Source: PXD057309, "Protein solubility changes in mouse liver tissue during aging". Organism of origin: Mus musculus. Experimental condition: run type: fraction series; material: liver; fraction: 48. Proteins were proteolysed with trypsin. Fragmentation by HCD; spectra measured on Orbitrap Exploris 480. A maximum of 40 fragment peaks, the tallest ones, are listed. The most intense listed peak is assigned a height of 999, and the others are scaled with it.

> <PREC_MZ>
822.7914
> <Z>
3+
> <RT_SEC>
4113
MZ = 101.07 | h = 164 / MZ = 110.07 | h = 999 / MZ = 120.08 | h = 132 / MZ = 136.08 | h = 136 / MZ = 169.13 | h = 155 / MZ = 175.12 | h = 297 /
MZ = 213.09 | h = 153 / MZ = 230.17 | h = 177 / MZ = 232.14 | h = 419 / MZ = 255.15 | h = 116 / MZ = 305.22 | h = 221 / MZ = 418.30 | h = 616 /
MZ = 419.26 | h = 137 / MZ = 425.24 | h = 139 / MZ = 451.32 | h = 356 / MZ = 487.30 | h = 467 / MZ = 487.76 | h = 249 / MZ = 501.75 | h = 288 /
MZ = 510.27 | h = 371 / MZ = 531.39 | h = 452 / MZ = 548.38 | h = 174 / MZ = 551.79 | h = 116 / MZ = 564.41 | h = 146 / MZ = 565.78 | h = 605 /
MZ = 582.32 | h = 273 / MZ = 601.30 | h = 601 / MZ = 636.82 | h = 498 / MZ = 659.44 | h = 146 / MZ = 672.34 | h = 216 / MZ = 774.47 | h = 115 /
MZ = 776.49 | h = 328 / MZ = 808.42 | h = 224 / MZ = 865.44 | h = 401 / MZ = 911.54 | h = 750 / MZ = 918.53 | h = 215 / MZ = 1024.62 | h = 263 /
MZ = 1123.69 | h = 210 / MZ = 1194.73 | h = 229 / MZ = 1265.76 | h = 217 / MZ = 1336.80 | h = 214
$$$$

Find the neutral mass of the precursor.
2465.352 Da, found by subtracting 1.00728 from the m/z and multiplying the difference by 3.

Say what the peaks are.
{"y1+ +R": 175.12, "y4+ +LAQ": 487.30, "y8+": 911.54, "y9+ +L": 1024.62, "y10+ +V": 1123.69, "y11+ +A": 1194.73, "y12+ +A": 1265.76, "y13+ +A": 1336.80, "b1+ +(tmtpro)-N": 419.26, "b2+ +Y": 582.32, "b4+ +PE": 808.42, "b5+ +G": 865.44, "b6++ +H": 501.75, "b7++ +Q": 565.78, "b8++ +A": 601.30, "b9++ +A": 636.82, "b10++ +A": 672.34, "int PVLD": 425.24, "immonium Q": 101.07, "immonium H": 110.07, "immonium Y": 136.08, "whole tag": 305.22}

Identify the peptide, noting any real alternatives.
(tmtpro)-NYPEGHQAAAVLPVLDLAQR
Probability: 0.99